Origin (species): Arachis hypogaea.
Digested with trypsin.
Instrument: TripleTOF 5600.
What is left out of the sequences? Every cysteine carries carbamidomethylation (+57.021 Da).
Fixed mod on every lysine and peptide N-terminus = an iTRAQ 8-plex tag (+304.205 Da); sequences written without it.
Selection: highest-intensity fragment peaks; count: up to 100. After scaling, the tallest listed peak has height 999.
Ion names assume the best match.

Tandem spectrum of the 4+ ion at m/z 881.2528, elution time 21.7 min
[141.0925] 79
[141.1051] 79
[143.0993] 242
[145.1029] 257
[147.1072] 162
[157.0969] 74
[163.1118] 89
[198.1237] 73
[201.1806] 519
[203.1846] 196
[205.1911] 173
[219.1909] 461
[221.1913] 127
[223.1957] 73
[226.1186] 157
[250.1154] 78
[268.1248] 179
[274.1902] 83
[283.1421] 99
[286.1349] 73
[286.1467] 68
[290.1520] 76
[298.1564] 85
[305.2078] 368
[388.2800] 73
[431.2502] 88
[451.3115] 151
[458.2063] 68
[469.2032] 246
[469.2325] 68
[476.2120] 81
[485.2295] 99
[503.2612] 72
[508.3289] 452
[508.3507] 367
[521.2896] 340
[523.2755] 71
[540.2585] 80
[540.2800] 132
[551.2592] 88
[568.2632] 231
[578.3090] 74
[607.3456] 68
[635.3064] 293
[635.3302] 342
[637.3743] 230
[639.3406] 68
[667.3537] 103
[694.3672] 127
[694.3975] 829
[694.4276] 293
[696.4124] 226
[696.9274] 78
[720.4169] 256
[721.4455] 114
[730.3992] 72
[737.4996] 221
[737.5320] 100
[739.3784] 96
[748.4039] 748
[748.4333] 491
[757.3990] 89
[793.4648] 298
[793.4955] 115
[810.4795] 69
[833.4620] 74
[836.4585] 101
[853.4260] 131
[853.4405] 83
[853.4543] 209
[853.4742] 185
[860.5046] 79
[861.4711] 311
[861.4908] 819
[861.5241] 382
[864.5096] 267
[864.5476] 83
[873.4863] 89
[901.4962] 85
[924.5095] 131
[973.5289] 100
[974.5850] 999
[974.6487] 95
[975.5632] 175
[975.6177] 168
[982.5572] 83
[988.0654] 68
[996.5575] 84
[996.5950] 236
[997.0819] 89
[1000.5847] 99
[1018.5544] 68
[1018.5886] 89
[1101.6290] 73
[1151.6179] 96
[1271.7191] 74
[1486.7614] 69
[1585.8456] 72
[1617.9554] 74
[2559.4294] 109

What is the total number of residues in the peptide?
Length: 27 residues.

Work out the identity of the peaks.
451.3115 -> y1 +K, 637.3743 -> y3 +EG, 694.3975 -> y4 +G, 793.4648 -> y5 +V, 864.5096 -> y6 +A, 521.2896 -> b2 +TD, 578.3090 -> b3 +G, 635.3302 -> b4 +G, 748.4039 -> b5 +I, 861.4908 -> b6 +L, 974.5850 -> b7 +L, 996.5950 -> b14²⁺, 2559.4294 -> b20, 757.3990 -> y13-NH3²⁺, 730.3992 -> b5-H2O, 988.0654 -> b14-NH3²⁺, 1271.7191 -> b20-NH3²⁺, 720.4169 -> a5, 283.1421 -> int. PQG, 469.2032 -> int. PQGGE

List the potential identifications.
TDGGILLPSTAQTKPQGGEVVAVGEGK
Est. probability: 99%
Could also be: none in contention

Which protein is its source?
20 kDa chaperonin, chloroplastic (Ahy_A03g010753, A0A445DND4), residues 1019 to 1045 (other genes whose proteins hold it: 1).

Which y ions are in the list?
y1, y3, y4, y5 and y6.